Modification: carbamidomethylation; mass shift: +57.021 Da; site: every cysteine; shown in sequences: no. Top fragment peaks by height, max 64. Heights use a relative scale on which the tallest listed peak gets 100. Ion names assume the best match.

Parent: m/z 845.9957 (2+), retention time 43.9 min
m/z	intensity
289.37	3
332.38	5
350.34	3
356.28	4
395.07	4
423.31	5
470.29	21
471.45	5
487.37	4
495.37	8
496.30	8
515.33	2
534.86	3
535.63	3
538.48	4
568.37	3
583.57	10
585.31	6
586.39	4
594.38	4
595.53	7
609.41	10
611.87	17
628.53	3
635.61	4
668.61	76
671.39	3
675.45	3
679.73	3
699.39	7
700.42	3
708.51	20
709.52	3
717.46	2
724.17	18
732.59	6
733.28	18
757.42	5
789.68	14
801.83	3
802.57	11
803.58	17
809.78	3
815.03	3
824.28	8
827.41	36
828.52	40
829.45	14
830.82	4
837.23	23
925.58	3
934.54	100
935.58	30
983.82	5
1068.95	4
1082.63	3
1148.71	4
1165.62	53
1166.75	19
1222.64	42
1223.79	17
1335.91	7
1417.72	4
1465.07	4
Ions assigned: 934.54 is y8; 668.61 is y12++; 1165.62 is y10; 1222.64 is y11; 935.58 is y8 iso1; 837.23 is parent-H2O++; 708.51 is y6; 1166.75 is y10 iso1; 733.28 is y13++; 724.17 is y13-H2O++; 1223.79 is y11 iso1; 611.87 is y11++; 789.68 is y14++; 609.41 is y5; 583.57 is y10++; 1335.91 is y12; 757.42 is b7; 356.28 is b3; 1148.71 is y10-NH3; 538.48 is y4; 709.52 is y6 iso1; 534.86 is y9++; 1082.63 is b10
Putative IDs:
1. LLELGPK[Label:13C(6)]PEVAQQTR[Label:13C(6)]: 99%
Chemical formula: C62[13C]12H127N21O23; Error: -2.8 ppm; Intensity explained: 63%; Backbone bonds with an ion: 10 of 14; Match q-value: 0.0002

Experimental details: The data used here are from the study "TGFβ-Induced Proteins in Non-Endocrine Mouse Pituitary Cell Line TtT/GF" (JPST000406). Organism of origin: Mus musculus. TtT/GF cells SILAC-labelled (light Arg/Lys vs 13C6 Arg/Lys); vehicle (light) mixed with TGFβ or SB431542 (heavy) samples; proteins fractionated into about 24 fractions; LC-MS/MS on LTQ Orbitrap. Sample conditions: strain: TtT/GF; material: cultured cells; silac mix: vehicle (light) and TGFβ (heavy); fraction: fraction 12. The proteins had been digested by trypsin. The instrument used was LTQ Orbitrap. Fragments were measured at unit resolution, so match them within 0.5 m/z.